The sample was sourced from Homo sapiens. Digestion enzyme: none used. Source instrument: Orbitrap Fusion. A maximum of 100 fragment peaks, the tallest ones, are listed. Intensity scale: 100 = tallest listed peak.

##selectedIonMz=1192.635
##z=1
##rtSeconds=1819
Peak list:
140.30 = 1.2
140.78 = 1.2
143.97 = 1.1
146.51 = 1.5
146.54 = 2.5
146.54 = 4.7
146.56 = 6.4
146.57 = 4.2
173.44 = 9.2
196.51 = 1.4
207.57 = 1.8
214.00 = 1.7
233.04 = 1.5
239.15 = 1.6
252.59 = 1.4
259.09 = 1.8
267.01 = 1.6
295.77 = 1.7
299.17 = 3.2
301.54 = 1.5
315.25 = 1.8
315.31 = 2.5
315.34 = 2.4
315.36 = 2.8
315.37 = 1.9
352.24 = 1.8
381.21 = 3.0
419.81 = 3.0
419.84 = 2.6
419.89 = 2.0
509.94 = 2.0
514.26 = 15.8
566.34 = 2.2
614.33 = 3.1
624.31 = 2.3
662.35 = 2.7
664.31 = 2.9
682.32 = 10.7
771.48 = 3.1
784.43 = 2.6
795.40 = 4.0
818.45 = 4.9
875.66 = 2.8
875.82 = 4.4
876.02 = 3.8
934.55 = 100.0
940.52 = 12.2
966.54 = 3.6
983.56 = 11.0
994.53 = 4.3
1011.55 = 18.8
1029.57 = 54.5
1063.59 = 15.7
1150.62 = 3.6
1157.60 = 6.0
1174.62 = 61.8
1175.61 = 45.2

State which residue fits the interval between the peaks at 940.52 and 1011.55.
A residue mass of 71.04, that of alanine (A), matches the observed gap of 71.03.

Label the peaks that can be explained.
381.21 (y3 +KAY), 934.55 (y8), 1063.59 (y9 +E), 259.09 (b2 +EE), 514.26 (b4 +VR), 940.52 (b8), 1011.55 (b9 +A), 662.35 (y6-NH3), 818.45 (y7-NH3), 624.31 (b5-H2O), 682.32 (b6-NH3), 795.40 (b7-NH3), 994.53 (b9-NH3), 983.56 (a9), 1174.62 (parent-H2O), 1175.61 (parent-NH3), 299.17 (internal QGL)

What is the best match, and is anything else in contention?
1) EEVRQGLKAY [0.99]

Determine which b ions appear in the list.
b2, b4, b8 and b9.

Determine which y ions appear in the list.
y3, y8 and y9.

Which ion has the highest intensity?
At m/z 934.55 the ion is y8, which denotes the last 8 residues (VRQGLKAY), charge 1+.